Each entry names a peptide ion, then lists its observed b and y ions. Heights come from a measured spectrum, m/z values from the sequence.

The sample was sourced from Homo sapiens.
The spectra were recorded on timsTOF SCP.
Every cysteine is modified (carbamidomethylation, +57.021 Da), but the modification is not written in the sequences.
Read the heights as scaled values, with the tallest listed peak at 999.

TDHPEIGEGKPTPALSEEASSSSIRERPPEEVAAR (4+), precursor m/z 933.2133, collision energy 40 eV
354.141 999 b3
580.236 707 b5
693.320 584 b6
879.384 338 b8
1064.501 561 b10
1161.553 415 b11

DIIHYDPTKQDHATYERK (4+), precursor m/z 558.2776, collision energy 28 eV
342.202 482 b3
348.687 985 y5^2+
384.206 809 y6^2+
452.735 924 y7^2+
479.261 415 b4
574.278 802 y9^2+
595.320 734 y4
642.325 231 b5
663.820 979 b11^2+
688.849 999 y11^2+
696.367 544 y5
737.376 639 y12^2+
757.352 679 b6
767.405 768 y6
794.889 965 y13^2+
876.421 523 y14^2+
904.464 150 y7
1019.490 775 y8
1147.549 673 y9

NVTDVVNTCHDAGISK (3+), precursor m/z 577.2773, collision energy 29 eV
430.193 702 b4
475.287 628 y5
551.751 891 y10^2+
601.285 695 y11^2+
708.333 702 y13^2+
758.857 999 y14^2+
887.404 263 y8
988.452 344 y9
1102.495 250 y10
1255.537 466 b11

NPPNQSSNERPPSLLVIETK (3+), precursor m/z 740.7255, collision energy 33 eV
212.103 239 b2
248.160 361 y2
309.156 329 b3
377.203 284 y3
423.199 528 b4
490.287 416 y4
500.308 367 y9^2+
548.834 242 y10^2+
551.257 242 b5
562.758 297 b10^2+
589.356 335 y5
611.284 126 b11^2+
626.885 319 y11^2+
638.289 216 b6
691.406 338 y12^2+
702.440 187 y6
703.326 29 b13^2+
725.321 532 b7
748.428 335 y13^2+
791.944 206 y14^2+
816.410 464 b15^2+
835.460 277 y15^2+
865.945 380 b16^2+
899.489 551 y16^2+
922.487 348 b17^2+
956.510 660 y17^2+
987.008 261 b18^2+
999.608 29 y9
1005.037 999 y18^2+
1053.563 280 y19^2+
1096.661 232 y10
1124.508 68 b10
1252.762 203 y11

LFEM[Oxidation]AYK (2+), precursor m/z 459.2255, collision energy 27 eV
261.160 409 b2
310.176 454 y2
381.213 355 y3
390.202 239 b3
528.249 487 y4
537.238 322 b4
608.275 528 b5
657.291 999 y5
804.360 578 y6

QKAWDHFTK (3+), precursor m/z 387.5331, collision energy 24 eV
315.156 999 b5^2+
383.685 572 b6^2+
395.229 549 y3
507.743 616 b8^2+
514.277 483 b4
532.288 444 y4
629.304 411 b5

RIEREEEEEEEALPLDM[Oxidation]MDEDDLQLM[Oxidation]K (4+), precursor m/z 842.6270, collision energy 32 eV
294.148 503 y2
407.214 732 b6^2+
407.232 320 y3
504.239 709 y8^2+
535.291 160 y4
561.753 724 y9^2+
648.375 755 y5
665.299 831 b10^2+
763.402 328 y6
765.339 999 b12^2+
821.881 778 b13^2+
863.373 694 y14^2+
878.429 717 y7
926.950 618 b15^2+
984.463 938 b16^2+
1057.981 557 b17^2+
1122.498 458 y9
1123.501 160 b18^2+
1253.539 496 y10

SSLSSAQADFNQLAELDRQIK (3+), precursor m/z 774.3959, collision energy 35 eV
288.155 762 b3
375.187 325 b4
795.418 693 y13^2+
830.936 599 y14^2+
894.966 599 y15^2+
930.484 400 y16^2+
974.000 724 y17^2+
1017.516 999 y18^2+
1074.058 693 y19^2+

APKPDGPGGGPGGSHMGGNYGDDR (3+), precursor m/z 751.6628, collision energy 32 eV
290.146 535 y2
297.192 567 b3
394.245 458 b4
405.173 883 y3
462.194 348 y4
492.696 999 y9^2+
509.272 670 b5
561.225 541 y10^2+
566.293 445 b6
566.773 561 b14^2+
625.258 335 y5
635.302 670 b15^2+
663.346 522 b7
700.822 915 b16^2+
710.289 702 y14^2+
720.367 348 b8
729.333 561 b17^2+
739.301 638 y6
796.322 380 y7
853.344 760 y8
872.858 979 y19^2+
978.898 271 y21^2+
982.421 741 b22^2+
984.384 354 y9
1042.946 606 y22^2+